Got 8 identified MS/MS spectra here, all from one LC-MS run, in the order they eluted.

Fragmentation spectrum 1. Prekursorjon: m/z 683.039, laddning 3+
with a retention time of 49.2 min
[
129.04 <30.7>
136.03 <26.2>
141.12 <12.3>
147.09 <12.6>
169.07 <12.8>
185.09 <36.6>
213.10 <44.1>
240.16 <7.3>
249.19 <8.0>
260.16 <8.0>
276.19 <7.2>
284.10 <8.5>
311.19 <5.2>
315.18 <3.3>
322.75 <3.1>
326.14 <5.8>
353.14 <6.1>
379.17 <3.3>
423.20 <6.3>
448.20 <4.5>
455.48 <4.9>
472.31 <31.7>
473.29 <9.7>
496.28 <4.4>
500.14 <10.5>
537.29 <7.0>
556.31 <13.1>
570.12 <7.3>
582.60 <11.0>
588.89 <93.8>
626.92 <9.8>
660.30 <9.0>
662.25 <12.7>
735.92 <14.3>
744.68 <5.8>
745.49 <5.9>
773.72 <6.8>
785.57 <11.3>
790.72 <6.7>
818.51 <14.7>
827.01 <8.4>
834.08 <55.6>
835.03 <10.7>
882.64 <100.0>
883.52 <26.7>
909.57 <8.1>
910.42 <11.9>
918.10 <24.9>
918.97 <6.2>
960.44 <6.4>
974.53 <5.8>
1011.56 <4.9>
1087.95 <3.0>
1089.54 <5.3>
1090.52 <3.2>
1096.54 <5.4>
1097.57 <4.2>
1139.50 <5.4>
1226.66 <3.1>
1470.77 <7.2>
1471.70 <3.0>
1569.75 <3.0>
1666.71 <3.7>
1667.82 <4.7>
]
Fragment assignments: y1-H2O 129.04; y1 147.09; a2 185.09; b2 213.10; y2 276.19; b3 284.10; y14+++ 556.31; y15+++ 588.89; y5 660.30; y12++ 735.92; y13++ 785.57; y14++ 834.08; y15++ 882.64; y7 910.42; y16++ 918.10; y17++ 974.53; y9 1096.54; y9 iso1 1097.57; y12 1470.77; y12 iso1 1471.70; y13 1569.75; y14 1666.71; y14 iso1 1667.82
First choice: VLAPPVNMESVHLRVEEK (almost certain)

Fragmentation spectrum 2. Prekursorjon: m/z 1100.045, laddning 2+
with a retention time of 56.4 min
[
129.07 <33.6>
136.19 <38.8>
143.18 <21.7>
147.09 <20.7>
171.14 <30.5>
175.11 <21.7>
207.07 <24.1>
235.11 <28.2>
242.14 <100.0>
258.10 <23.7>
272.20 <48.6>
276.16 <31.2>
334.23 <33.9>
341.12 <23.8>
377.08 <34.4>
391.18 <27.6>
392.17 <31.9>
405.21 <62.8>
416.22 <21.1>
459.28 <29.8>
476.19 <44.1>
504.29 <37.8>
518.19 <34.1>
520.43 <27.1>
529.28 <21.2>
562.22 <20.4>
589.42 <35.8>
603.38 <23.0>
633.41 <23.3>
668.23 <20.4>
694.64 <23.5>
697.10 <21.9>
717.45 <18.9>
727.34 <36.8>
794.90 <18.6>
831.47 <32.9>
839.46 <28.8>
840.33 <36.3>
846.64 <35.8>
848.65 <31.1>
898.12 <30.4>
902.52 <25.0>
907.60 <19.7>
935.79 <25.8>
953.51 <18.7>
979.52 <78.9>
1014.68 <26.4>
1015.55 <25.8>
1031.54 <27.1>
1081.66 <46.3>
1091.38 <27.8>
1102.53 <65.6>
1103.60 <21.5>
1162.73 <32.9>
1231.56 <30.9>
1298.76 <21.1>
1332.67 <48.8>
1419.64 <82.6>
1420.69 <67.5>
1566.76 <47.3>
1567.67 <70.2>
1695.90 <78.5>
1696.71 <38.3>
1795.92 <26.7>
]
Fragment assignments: y1-H2O 129.07; imm. Y 136.19; a2 143.18; y1 147.09; b2 171.14; b3 242.14; y2-H2O 258.10; y2 276.16; y3 or b4 405.21; b5 504.29; y4 518.19; y5 589.42; b6 633.41; y6 717.45; y7 831.47; a8 839.46; y15++ 848.65; y16++ or b17++ 898.12; y8 902.52; y17++ 979.52; y9 1031.54; precursor-H2O++ 1091.38; y10 1102.53; y10 iso1 1103.60; y11 1231.56; y12 1332.67; y13 1419.64; y13 iso1 1420.69; y14 1566.76; y15 1695.90; y15 iso1 1696.71
First choice: GIAYVEFSTEAEANKALEEK (almost certain)

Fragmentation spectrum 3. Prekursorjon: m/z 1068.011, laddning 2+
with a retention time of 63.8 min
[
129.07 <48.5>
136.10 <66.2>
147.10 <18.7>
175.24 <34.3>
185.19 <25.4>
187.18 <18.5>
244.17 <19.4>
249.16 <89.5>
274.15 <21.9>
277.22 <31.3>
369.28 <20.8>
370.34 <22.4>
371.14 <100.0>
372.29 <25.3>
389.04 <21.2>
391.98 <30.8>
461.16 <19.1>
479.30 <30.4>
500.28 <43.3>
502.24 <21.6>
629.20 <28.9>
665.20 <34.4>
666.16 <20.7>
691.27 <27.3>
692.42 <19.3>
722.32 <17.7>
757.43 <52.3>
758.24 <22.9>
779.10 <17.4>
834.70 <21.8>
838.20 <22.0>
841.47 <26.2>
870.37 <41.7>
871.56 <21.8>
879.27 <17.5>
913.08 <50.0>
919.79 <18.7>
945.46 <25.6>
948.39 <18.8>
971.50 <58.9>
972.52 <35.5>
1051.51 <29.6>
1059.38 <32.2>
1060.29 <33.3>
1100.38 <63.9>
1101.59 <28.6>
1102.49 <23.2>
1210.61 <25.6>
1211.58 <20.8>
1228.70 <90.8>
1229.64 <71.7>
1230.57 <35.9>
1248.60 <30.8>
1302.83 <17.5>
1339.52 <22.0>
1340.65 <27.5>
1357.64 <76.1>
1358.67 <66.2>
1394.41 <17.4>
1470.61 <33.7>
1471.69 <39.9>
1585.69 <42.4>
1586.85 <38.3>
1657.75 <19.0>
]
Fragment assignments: y1 175.24; a2 249.16; y2 274.15; b2 277.22; y3 371.14; y3 iso1 372.29; b3 391.98; b4-H2O 461.16; b4 479.30; y4 500.28; y5 629.20; b6 665.20; y6 757.43; y6 iso1 758.24; y7 870.37; y7 iso1 871.56; a8 879.27; y8 971.50; y8 iso1 972.52; precursor-H2O++ 1059.38; y9 1100.38; y10-H2O 1210.61; y10-H2O iso1 1211.58; y10 1228.70; y10 iso1 1229.64; y11-NH3 1340.65; y11 1357.64; y11 iso1 1358.67; y12 1470.61; y13 1585.69; y13 iso1 1586.85
First choice: YIDSADLEQETLQEEPVR (almost certain)

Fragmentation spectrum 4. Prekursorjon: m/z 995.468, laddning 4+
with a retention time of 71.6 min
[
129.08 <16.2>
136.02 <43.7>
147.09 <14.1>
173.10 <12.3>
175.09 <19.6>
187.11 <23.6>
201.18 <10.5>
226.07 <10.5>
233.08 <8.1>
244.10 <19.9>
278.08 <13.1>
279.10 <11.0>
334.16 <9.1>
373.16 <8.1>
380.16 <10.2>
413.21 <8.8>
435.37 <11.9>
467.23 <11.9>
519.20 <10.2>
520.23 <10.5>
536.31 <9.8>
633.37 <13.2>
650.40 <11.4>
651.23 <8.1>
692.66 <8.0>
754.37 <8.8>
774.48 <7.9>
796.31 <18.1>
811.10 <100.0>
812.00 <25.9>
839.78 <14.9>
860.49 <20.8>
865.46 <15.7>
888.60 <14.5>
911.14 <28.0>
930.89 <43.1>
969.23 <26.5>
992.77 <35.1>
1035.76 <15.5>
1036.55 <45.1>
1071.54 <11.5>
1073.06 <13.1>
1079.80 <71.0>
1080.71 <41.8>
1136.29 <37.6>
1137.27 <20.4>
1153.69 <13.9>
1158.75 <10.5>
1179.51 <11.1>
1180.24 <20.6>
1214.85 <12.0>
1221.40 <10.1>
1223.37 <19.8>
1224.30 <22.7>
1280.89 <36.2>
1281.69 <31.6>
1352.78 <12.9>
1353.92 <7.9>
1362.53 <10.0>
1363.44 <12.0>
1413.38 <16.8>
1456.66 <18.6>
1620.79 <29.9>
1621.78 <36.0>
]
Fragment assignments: imm. Y 136.02; y1 175.09; b2 278.08; b4-NH3 519.20; b4 536.31; b5 650.40; b6-NH3 796.31; y13++ 811.10; y14++ 860.49; y15++ 911.14; b8 969.23; y16++ 992.77; y18++ or b19++ 1079.80; y19++ 1136.29; y9 1153.69; y20++ 1179.51; b21++ 1180.24; y21++ 1223.37; y22++ 1280.89; y23++ 1362.53; y25++ 1456.66; y13 1620.79; b14 1621.78
First choice: YNEENYGVVSTYDSSLSSYTVPLEKDNSEEYLKR (almost certain)

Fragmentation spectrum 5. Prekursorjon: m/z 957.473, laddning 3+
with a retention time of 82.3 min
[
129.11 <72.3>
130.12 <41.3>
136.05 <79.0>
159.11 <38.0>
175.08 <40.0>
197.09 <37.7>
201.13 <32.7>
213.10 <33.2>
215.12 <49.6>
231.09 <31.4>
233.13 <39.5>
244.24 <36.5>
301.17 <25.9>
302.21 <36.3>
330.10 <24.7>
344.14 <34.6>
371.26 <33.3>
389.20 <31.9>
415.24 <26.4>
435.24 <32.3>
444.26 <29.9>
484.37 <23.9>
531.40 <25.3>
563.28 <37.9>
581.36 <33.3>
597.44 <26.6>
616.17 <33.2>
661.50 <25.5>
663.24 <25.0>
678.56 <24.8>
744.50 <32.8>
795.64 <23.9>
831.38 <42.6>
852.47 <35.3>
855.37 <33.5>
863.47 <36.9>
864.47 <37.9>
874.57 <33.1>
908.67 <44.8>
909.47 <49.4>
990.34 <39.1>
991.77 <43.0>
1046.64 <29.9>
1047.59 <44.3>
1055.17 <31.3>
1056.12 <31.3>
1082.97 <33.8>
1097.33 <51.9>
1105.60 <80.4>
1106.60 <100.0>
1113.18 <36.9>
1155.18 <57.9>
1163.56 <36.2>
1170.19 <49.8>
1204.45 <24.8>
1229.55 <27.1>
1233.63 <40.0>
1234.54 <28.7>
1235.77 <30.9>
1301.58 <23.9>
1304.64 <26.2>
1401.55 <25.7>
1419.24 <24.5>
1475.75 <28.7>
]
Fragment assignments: imm. Y 136.05; y1 175.08; b2-H2O 197.09; b2 215.12; b3 344.14; b4 415.24; y3 435.24; y4 563.28; b6 661.50; y15++ 795.64; y16++ 852.47; b16++ 855.37; y7 863.47; y18++ 990.34; y9 1047.59; y19++ 1055.17; y21++ 1155.18; y11 1233.63; y11 iso1 1234.54; y12 1304.64; y14 1475.75
First choice: LTEAFVTEYLNNGNAADAINSVKEMR (almost certain)

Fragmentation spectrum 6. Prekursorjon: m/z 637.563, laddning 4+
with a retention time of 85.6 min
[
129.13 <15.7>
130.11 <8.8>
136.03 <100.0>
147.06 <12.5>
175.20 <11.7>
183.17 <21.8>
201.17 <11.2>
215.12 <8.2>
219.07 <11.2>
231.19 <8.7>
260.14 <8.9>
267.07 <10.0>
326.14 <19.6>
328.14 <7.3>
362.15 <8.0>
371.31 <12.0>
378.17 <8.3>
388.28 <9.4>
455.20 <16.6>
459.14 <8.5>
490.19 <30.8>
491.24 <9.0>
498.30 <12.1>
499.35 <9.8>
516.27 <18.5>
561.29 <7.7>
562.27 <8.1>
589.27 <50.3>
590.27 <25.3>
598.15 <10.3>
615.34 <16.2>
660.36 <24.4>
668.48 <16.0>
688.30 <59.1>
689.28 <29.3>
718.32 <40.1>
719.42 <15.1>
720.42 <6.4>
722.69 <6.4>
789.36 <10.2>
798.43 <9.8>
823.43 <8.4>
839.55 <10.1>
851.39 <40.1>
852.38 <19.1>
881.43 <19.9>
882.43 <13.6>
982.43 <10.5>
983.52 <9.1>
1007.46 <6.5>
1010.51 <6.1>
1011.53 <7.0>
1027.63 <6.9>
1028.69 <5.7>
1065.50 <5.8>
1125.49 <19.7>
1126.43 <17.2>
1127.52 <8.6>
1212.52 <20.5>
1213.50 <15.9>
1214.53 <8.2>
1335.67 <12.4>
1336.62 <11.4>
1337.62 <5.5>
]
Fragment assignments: a1 or y1-H2O 129.13; imm. Y 136.03; y1 147.06; y2 260.14; y3 388.28; b4 490.19; b4 iso1 491.24; y4-H2O 498.30; y4 516.27; a5 561.29; b5 589.27; b5 iso1 590.27; y5 615.34; a6 660.36; y11++ 668.48; b6 688.30; b6 iso1 689.28; y6 718.32; y6 iso1 719.42; a7 823.43; b7 851.39; b7 iso1 852.38; y7 881.43; y7 iso1 882.43; b8 982.43; b17-H2O++ 1007.46; y8 1010.51; b9-H2O 1065.50; y9 1125.49; y9 iso1 1126.43; b10 1212.52; b10 iso1 1213.50; y11 1335.67; y11 iso1 1336.62
First choice: RGFEVVYMTEPIDEYCVQQLK (almost certain)

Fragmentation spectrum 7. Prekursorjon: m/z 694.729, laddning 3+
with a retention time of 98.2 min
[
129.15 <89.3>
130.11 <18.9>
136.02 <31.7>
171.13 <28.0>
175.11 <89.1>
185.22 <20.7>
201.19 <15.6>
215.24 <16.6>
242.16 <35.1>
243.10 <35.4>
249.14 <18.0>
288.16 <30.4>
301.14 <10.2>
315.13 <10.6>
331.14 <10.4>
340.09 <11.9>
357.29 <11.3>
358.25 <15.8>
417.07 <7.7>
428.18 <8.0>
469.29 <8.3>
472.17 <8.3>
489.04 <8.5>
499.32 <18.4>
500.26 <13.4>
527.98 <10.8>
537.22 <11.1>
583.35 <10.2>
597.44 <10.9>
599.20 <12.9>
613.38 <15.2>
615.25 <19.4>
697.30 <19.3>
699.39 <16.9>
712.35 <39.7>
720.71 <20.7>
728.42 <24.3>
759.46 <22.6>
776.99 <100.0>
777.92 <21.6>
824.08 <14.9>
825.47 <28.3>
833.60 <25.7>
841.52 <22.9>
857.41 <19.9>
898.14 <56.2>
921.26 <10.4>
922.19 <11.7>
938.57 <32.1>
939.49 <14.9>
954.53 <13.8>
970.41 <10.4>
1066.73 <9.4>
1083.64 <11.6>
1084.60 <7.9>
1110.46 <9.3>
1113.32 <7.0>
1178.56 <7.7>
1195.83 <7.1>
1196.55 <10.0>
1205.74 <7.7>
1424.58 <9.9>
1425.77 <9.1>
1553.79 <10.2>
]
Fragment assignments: y2 175.11; b2 242.16; y3 288.16; y4 417.07; b4 499.32; b15+++ 599.20; b5 613.38; b6 712.35; b13++ 776.99; b7 825.47; b14++ 833.60; y15++ 857.41; b15++ 898.14; y16++ 921.26; b8 938.57; b8 iso1 939.49; b16++ 954.53; b9 1066.73; b10-NH3 1178.56; b10 1195.83
First choice: IQKENVLLKELEDLELGV (almost certain)

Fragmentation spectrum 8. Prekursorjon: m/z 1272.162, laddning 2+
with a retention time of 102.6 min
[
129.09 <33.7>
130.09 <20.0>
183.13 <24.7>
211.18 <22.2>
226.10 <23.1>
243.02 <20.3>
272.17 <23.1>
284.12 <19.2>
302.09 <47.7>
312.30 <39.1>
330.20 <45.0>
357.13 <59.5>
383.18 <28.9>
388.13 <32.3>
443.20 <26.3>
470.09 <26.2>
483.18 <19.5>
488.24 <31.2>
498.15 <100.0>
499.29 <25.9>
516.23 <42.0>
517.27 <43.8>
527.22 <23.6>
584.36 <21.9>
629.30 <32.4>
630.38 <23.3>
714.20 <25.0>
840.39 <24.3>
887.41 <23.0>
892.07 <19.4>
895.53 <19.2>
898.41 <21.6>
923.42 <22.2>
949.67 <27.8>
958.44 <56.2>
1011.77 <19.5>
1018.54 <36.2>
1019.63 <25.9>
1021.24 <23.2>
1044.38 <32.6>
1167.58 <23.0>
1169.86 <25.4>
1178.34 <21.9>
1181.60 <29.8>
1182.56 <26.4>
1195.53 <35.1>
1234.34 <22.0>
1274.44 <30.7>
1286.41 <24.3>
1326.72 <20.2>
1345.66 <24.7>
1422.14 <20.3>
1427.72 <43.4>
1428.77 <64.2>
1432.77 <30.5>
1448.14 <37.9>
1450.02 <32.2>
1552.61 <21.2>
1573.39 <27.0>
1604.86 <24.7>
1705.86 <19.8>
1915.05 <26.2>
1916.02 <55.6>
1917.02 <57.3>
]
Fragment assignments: y1-H2O 129.09; a3 302.09; b3 330.20; y3 388.13; a5 488.24; b5-H2O 498.15; b5 516.23; y4 517.27; b6 629.30; y5 630.38; b9-NH3 923.42; y17++ 958.44; y9 1018.54; y9 iso1 1019.63; y10 1181.60; y10 iso1 1182.56; y11-H2O 1326.72; y17 1915.05
First choice: TLDEGIPLTTASYYSSITLEQLK (highly likely)

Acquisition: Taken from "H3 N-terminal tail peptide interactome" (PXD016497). The sample derives from Xenopus laevis. The sample: material: egg extract; extract: biotinylated H3.3 N-terminal tail peptide pull-down, streptavidin beads. Protein cleavage by trypsin. The peptide ions were fragmented by HCD; the mass spectrometer was Orbitrap Fusion. Fragment tolerance: 0.5 m/z.